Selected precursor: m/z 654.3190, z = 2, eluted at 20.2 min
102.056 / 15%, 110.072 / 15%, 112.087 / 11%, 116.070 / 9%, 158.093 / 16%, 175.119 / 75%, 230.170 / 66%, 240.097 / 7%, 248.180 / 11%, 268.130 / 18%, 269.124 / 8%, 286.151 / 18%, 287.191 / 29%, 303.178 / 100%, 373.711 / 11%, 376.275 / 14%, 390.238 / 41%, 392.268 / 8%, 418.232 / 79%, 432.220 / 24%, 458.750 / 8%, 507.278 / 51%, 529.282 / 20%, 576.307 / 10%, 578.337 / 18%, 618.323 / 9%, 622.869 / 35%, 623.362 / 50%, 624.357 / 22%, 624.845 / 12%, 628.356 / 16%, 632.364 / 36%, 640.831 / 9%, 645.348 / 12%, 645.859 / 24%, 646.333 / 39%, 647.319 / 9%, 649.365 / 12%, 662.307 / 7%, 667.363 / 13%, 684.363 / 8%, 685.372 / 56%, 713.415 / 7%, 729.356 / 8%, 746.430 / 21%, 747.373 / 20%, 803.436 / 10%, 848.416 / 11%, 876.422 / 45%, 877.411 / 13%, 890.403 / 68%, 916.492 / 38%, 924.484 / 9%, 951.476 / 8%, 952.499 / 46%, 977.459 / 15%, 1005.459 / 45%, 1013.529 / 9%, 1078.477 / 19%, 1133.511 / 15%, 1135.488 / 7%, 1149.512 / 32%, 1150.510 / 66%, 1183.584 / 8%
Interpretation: (+229.16)-GMPMTEEQR, very high
Modified residues: a TMT 6/10/11-plex tag on the N-terminus; Formula: C50[13C]4H91N14[15N]O18S2; Mass error: +1.7 ppm; Bond coverage: 7 of 8; Source protein: Neurobeachin (Nbea, A0A8I6AP41); Position in protein: 1301-1309; Measured neutral mass: 1306.623 Da; Order not shown by the fragments: P3-M4
Peak identities:
- y2, 303.18
- b2, 418.23
- y1, 175.12
- y7, 890.40
- cleaved tag, 230.17
- b7, 1005.46
- b6, 876.42
- a2, 390.24
- b1, 287.19
- y3, 432.22
- b5, 747.37
- y2-NH3, 286.15
- y1-NH3, 158.09
- a7, 977.46
- b8, 1133.51
- imm E, 102.06
- imm R-NH3, 112.09
- a6, 848.42
- b5-H2O, 729.36
- y5, 662.31

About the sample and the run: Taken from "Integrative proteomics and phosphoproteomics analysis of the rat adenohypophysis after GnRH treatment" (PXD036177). The sample was obtained from Rattus norvegicus. Digestion: trypsin. Fragmentation: HCD; instrument: Q Exactive HF.